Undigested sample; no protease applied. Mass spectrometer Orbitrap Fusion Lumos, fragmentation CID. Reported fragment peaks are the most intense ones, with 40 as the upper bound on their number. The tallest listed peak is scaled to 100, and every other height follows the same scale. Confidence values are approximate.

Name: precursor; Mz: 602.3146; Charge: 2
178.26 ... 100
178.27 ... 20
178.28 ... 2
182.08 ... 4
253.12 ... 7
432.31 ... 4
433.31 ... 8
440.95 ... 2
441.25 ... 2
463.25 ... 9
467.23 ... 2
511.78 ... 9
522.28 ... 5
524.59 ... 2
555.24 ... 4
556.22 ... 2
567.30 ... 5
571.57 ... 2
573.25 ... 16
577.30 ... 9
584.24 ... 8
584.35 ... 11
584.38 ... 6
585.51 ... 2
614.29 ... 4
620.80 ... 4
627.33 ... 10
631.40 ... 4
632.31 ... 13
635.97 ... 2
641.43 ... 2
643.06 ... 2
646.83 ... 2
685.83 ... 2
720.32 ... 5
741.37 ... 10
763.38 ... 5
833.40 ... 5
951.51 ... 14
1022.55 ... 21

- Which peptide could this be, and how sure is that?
  FPPVWNPIAY
Conf.: firm

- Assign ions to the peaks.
  b9 1022.55, b8 951.51, b6 741.37, b5 627.33, y4 463.25, y5 577.30, y2 253.12, y6 763.38, y1 182.08, b4 441.25

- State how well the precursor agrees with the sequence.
  Taking 602.3135 as the calculated m/z, the error equals +1.8 ppm.